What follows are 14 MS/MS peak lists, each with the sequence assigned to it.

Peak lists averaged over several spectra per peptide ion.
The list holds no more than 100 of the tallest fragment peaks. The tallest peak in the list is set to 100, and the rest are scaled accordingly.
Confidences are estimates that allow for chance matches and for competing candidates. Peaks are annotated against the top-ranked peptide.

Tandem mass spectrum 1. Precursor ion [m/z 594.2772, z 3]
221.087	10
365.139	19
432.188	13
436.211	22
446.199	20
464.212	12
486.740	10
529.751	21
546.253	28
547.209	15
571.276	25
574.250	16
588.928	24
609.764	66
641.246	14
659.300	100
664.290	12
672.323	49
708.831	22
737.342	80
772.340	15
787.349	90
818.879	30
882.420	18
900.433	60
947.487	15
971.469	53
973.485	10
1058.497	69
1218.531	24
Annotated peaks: 571.276 y5, 672.323 y6, 787.349 y7, 900.433 y8, 971.469 y9, 1058.497 y10, 529.751 y10++, 1218.531 y11, 609.764 y11++, 659.300 y12++, 708.831 y13++, 737.342 y14++, 818.879 y15++, 546.253 y15+++, 365.139 b4, 464.212 b5, 882.420 y8-H2O, 446.199 b5-H2O, 436.211 a5, 221.087 int. YG, 432.188 int. C(+57.02)SAL
Best candidate: GSYGVVC(+57.02)SALDTHTGEK
Confidence: high
Modifications: carbamidomethylation on C7
Formula: C74H117N21O28S
Share of listed intensity explained: 86%

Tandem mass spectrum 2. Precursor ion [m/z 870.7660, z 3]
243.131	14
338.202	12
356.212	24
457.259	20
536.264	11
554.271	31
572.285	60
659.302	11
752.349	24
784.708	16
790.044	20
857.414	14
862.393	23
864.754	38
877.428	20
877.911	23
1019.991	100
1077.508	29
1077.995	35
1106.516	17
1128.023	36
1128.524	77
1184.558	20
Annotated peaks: 862.393 y7, 1106.516 y9, 659.302 y11++, 877.428 y15++, 1019.991 y18++, 1077.508 y19++, 1128.023 y20++, 752.349 y20+++, 1184.558 y21++, 790.044 y21+++, 243.131 b2, 356.212 b3, 457.259 b4, 572.285 b5, 857.414 b8, 338.202 b3-H2O, 554.271 b5-H2O, 864.754 prec-H2O+++, 1077.995 y19++ 13C, 1128.524 y20++ 13C
Best candidate: EIITDPSTPKPNPNPFSYEHQAK
Confidence: fairly high
Modifications: none
Formula: C117H176N30O38
Share of listed intensity explained: 93%

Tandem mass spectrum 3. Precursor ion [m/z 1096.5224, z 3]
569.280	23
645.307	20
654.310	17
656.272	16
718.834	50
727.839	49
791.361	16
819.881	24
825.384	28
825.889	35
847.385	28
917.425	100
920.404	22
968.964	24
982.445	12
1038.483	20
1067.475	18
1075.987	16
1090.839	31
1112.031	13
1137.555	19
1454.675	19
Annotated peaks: 791.361 y8, 920.404 y9, 1067.475 y10, 825.384 y16++, 917.425 y18++, 1075.987 y21++, 656.272 b6, 1038.483 b10, 1137.555 b11, 569.280 b11++, 1454.675 b14, 727.839 b14++, 819.881 b16++, 654.310 b13-H2O++, 718.834 b14-H2O++, 1090.839 prec-NH3+++, 825.889 y16++ 13C
Best candidate: FANHGEPTAIVSTEPSPSLGDLFEQDMGVGGK
Confidence: fairly high
Modifications: none
Formula: C143H219N37O50S
Share of listed intensity explained: 84%

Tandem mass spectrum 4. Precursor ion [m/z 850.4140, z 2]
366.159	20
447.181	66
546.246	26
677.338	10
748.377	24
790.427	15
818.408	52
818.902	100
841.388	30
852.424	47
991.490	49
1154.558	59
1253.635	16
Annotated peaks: 677.338 y6, 790.427 y7, 991.490 y9, 1154.558 y10, 1253.635 y11, 748.377 y13++, 447.181 b4, 546.246 b5, 818.408 prec-CH4SO++, 841.388 prec-H2O++, 818.902 prec-CH4SO++ 13C
Best candidate: GM(+15.99)LEVYNSLSEEGKK
Confidence: fairly high
Modifications: oxidation on M2
Formula: C72H118N18O27S
Share of listed intensity explained: 87%

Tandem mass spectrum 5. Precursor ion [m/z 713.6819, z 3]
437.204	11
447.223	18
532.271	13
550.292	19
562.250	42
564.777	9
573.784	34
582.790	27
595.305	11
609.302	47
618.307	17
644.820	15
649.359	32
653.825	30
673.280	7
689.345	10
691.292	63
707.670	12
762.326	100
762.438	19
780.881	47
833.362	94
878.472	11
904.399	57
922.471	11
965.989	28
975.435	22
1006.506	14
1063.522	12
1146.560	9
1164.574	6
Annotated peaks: 447.223 y5, 562.250 y6, 691.292 y7, 762.326 y8, 833.362 y9, 904.399 y10, 975.435 y11, 437.204 b4, 550.292 b5, 649.359 b6, 762.438 b7, 1006.506 b9, 1063.522 b10, 532.271 b10++, 1164.574 b11, 582.790 b11++, 618.307 b12++, 653.825 b13++, 689.345 b14++, 673.280 y7-H2O, 1146.560 b11-H2O, 573.784 b11-H2O++, 609.302 b12-H2O++, 644.820 b13-H2O++, 707.670 prec-H2O+++
Best candidate: EGHLIVIDEGTAAAAEDGSGAR
Confidence: high
Modifications: none
Formula: C88H143N27O35
Share of listed intensity explained: 86%

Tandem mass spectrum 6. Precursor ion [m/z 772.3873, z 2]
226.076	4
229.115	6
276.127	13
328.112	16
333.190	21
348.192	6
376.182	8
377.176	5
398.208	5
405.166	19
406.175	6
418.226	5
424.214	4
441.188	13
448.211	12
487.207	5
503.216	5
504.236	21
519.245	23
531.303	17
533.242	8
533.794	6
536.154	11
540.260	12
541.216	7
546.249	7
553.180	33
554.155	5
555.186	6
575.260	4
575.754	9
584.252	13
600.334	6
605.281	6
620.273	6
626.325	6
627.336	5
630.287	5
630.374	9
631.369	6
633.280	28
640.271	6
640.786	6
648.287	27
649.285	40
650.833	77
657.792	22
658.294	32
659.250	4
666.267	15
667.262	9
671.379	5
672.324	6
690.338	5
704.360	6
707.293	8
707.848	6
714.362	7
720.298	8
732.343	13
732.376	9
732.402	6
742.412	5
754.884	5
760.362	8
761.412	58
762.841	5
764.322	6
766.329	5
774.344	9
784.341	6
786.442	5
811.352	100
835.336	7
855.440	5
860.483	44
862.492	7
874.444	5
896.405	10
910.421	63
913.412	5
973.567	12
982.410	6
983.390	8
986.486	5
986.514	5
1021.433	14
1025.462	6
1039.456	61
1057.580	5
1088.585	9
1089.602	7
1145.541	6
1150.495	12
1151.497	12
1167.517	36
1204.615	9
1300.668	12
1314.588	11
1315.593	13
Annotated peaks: 418.226 y4, 531.303 y5, 630.374 y6, 761.412 y7, 860.483 y8, 973.567 y9, 1088.585 y10, 1300.668 y12, 650.833 y12++, 707.848 y13++, 226.076 b2-H2O, 553.180 b5-H2O, 554.155 b5-NH3, 666.267 b6-H2O, 667.262 b6-NH3, 766.329 b7-NH3, 328.112 int. PDD, 441.188 int. PDDL, 540.260 int. PDDLV, 631.369 y6 13C, 1089.602 y10 13C
Best candidate: ENPDDLVMVLAEAK
Confidence: high
Modifications: none
Formula: C66H110N16O24S
Share of listed intensity explained: 28%

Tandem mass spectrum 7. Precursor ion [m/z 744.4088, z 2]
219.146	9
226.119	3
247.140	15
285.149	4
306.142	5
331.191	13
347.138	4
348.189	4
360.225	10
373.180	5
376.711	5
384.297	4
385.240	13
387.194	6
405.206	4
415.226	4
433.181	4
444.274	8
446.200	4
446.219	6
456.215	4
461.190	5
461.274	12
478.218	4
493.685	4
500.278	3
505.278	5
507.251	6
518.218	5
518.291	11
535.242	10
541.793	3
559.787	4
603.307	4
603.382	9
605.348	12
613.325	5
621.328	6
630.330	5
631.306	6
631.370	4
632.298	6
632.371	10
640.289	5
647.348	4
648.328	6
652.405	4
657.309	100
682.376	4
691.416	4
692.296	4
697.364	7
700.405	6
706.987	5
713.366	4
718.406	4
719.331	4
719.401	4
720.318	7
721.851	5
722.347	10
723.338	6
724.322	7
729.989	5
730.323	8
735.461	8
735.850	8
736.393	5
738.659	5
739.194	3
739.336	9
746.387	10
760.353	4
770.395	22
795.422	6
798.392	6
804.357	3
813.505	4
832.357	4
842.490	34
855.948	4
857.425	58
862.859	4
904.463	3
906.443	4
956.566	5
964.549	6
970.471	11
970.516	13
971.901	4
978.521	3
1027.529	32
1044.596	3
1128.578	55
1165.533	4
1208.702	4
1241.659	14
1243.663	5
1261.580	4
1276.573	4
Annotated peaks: 331.191 y3, 446.219 y4, 657.309 y6, 770.395 y7, 857.425 y8, 970.516 y9, 1027.529 y10, 1128.578 y11, 1241.659 y12, 621.328 y12++, 247.140 b2, 360.225 b3, 461.274 b4, 518.291 b5, 631.370 b6, 718.406 b7, 640.289 y6-NH3, 500.278 b5-H2O, 700.405 b7-H2O, 219.146 a2, 603.382 a6, 385.240 int. ITGI
Best candidate: FVITGISIPNDPSK
Confidence: high
Modifications: none
Formula: C68H110N16O21
Share of listed intensity explained: 49%

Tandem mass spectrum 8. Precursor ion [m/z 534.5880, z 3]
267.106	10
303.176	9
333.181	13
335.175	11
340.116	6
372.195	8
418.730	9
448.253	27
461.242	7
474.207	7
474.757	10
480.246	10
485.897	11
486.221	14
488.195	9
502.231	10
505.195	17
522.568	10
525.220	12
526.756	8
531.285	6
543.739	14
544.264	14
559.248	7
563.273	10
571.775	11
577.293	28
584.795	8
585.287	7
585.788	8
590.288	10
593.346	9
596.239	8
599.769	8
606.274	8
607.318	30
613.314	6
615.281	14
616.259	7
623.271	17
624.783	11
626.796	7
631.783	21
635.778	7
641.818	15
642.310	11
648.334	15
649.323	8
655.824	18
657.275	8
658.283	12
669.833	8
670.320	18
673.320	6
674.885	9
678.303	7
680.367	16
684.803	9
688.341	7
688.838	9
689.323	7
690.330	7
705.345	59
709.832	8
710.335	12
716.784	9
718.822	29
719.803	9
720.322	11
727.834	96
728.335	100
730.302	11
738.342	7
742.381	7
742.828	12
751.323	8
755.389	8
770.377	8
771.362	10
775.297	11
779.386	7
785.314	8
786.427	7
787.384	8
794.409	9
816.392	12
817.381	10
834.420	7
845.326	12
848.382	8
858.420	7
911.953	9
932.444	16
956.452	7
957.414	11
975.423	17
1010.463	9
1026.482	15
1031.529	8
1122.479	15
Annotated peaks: 333.181 y2, 480.246 y3, 593.346 y4, 680.367 y5, 932.444 y7, 1031.529 y8, 584.795 y9++, 613.314 y10++, 641.818 y11++, 727.834 y13++, 670.320 b7, 785.314 b8, 505.195 b10++, 1122.479 b11, 728.335 b13++, 718.822 y13-H2O++, 626.796 b12-NH3++, 719.803 b13-NH3++, 585.287 y9++ 13C, 585.788 y9++ 13C2, 642.310 y11++ 13C
Best candidate: FN(+0.98)GGGHVN(+0.98)HSIFWK
Confidence: high
Modifications: deamidation on N2 and deamidation on N8
Formula: C75H100N20O20
Share of listed intensity explained: 33%

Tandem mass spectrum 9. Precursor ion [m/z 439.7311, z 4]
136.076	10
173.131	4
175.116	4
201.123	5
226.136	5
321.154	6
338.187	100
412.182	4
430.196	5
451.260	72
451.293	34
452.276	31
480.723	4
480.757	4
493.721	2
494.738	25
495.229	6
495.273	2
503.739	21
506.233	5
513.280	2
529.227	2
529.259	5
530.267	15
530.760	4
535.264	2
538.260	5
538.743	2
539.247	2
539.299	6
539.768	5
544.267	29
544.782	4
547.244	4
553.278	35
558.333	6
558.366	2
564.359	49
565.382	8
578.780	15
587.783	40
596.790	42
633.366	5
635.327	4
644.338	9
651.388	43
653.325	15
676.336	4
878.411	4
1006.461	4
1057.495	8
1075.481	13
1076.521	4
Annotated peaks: 175.116 y1, 338.187 y2, 451.260 y3, 226.136 y3++, 564.359 y4, 651.388 y5, 430.196 b4, 878.411 b7, 1006.461 b9, 503.739 b9++, 553.278 b10++, 596.790 b11++, 653.325 b12++, 321.154 y2-NH3, 633.366 y5-H2O, 495.273 y9-H2O++, 412.182 b4-H2O, 494.738 b9-H2O++, 495.229 b9-NH3++, 544.267 b10-H2O++, 587.783 b11-H2O++, 644.338 b12-H2O++, 173.131 int. SL-CO, 201.123 int. SL, 506.233 int. YREG, 136.076 imm(Y)
Best candidate: EGKDYREGAVSLLYR
Confidence: high
Modifications: none
Formula: C77H122N22O25
Share of listed intensity explained: 73%

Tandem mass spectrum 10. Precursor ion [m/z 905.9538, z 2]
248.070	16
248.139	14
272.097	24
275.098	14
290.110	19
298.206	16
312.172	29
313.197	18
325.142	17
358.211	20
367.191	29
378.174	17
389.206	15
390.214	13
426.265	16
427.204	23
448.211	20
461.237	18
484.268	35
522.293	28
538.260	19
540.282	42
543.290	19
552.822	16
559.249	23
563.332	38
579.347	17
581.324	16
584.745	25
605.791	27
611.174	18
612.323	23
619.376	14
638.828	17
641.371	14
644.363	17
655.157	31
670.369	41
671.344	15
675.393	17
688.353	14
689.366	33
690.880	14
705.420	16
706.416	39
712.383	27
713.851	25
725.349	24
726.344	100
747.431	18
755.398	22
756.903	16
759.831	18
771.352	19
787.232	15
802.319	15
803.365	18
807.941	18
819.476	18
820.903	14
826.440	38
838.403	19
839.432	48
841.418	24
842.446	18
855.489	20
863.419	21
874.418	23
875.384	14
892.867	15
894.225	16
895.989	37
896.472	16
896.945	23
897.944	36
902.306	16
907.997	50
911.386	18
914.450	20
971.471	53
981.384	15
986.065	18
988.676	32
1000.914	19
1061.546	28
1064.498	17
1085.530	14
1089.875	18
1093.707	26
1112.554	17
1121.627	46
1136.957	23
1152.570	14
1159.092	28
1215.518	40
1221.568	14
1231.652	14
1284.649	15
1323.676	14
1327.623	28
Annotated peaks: 312.172 y2, 427.204 y3, 540.282 y4, 726.344 y6, 839.432 y7, 1327.623 y11, 713.851 y12++, 771.352 y13++, 820.903 y14++, 484.268 b5, 712.383 b7, 841.418 b8, 1085.530 b10, 522.293 y4-H2O, 367.191 b4-H2O, 579.347 b6-H2O, 896.945 prec-H2O++
Best candidate: GIVDVLDEMLN(+0.98)ALDHR
Confidence: high
Modifications: deamidation on N11
Formula: C77H127N21O27S
Share of listed intensity explained: 23%

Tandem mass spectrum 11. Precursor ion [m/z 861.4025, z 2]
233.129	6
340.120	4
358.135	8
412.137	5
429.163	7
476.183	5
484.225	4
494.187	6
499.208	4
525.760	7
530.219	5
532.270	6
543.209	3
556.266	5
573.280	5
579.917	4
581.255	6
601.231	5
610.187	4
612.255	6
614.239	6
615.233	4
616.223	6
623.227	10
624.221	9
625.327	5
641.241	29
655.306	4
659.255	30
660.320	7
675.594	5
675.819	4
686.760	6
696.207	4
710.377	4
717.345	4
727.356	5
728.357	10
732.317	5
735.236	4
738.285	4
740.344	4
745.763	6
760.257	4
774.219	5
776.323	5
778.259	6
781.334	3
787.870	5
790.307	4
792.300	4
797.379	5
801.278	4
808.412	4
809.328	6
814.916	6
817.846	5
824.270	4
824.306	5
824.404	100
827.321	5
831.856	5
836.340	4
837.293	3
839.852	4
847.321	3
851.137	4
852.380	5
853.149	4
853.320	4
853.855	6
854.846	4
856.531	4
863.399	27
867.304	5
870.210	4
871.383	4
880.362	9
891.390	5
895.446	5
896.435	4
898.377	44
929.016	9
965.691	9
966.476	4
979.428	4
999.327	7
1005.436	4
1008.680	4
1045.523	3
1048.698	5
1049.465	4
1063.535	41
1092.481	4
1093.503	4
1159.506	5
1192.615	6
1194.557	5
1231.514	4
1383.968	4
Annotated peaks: 727.356 y7, 824.404 y8, 895.446 y9, 966.476 y10, 1063.535 y11, 532.270 y11++, 358.135 b4, 429.163 b5, 530.219 b6, 659.255 b7, 898.377 b10, 1092.481 b12, 1045.523 y11-H2O, 787.870 y17-H2O++, 340.120 b4-H2O, 412.137 b5-NH3, 641.241 b7-H2O, 738.285 b8-H2O, 809.328 b9-H2O, 880.362 b10-H2O, 852.380 prec-H2O++, 581.255 int. PPADAE, 896.435 y9 13C
Best candidate: ENGGATEPAAPPPADAEK
Confidence: high
Modifications: none
Formula: C72H112N20O29
Share of listed intensity explained: 46%

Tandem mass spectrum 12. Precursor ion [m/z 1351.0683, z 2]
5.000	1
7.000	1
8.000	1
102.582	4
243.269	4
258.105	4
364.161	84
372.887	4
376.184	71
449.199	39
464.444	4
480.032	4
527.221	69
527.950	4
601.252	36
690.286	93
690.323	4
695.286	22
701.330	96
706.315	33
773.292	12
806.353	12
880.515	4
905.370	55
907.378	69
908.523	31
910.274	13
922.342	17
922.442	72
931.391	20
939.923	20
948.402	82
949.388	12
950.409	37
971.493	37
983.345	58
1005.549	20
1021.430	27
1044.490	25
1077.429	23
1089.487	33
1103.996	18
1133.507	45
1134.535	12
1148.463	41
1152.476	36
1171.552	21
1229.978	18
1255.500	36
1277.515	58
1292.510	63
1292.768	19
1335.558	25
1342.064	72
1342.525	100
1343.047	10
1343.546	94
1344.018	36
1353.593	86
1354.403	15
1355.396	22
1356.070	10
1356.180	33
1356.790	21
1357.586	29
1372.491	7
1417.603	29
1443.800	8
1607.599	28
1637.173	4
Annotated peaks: 364.161 y3, 527.221 y4, 690.286 y5, 905.370 y7, 1292.510 y10, 376.184 b3, 948.402 b8, 1077.429 b9, 1148.463 b10, 695.286 y11-NH3++, 1607.599 y13-NH3, 601.252 b5-NH3, 701.330 b6-H2O, 931.391 b8-NH3, 1277.515 b11-H2O, 1342.064 prec-H2O++, 1342.525 prec-NH3++, 1343.047 prec-NH3++ 13C
Best candidate: EVFQNTNDEAFNC(+57.02)LNTNYYGC(+57.02)K
Confidence: fairly high
Modifications: carbamidomethylation on C13 and carbamidomethylation on C21
Formula: C115H165N31O41S2
Share of listed intensity explained: 45%

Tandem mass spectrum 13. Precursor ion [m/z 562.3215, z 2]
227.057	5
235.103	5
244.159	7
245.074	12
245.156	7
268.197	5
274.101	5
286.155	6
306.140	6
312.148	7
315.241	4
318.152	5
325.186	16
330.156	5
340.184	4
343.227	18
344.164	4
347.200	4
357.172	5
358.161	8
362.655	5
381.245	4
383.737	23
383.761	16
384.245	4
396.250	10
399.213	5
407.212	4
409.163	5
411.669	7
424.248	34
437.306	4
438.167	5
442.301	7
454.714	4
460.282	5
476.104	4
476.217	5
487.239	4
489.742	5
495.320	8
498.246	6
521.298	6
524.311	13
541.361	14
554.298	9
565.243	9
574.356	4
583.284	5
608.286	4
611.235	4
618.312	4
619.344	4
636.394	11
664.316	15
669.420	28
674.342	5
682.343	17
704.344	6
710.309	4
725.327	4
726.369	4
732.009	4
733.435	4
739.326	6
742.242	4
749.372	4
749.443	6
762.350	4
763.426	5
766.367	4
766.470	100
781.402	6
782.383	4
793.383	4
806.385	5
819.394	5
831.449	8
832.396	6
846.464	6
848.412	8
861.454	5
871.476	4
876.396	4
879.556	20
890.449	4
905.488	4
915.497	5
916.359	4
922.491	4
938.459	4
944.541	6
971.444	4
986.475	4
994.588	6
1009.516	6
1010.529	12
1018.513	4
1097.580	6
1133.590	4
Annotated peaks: 244.159 y2, 343.227 y3, 442.301 y4, 541.361 y5, 669.420 y6, 766.470 y7, 383.737 y7++, 879.556 y8, 994.588 y9, 245.074 b2, 358.161 b3, 583.284 b5, 682.343 b6, 781.402 b7, 749.443 y7-NH3, 227.057 b2-H2O, 565.243 b5-H2O, 664.316 b6-H2O, 330.156 a3, 325.186 int. PQV, 424.248 int. PQVV, 384.245 y7++ 13C
Best candidate: EDLPQVVVPK
Confidence: high
Modifications: none
Formula: C51H86N12O16
Share of listed intensity explained: 47%

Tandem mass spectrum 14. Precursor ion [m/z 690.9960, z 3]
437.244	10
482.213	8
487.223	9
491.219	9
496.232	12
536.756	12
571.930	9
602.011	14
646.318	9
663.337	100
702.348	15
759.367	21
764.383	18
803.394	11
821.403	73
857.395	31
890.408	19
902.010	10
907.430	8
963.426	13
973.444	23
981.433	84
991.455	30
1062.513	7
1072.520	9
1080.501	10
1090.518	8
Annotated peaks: 437.244 y3, 663.337 y5, 764.383 y6, 821.403 y7, 981.433 y8, 491.219 y8++, 1080.501 y9, 702.348 b8, 759.367 b9, 890.408 b10, 991.455 b11, 1090.518 b12, 803.394 y7-H2O, 963.426 y8-H2O, 482.213 y8-H2O++, 973.444 b11-H2O, 1062.513 a12
Best candidate: FGIGQGAAGMTVC(+57.02)GTPEYVR
Confidence: fairly high
Modifications: carbamidomethylation on C13
Formula: C89H139N25O28S2
Share of listed intensity explained: 79%

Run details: The specimen is from Zea mays. Ion dissociation was performed by CID.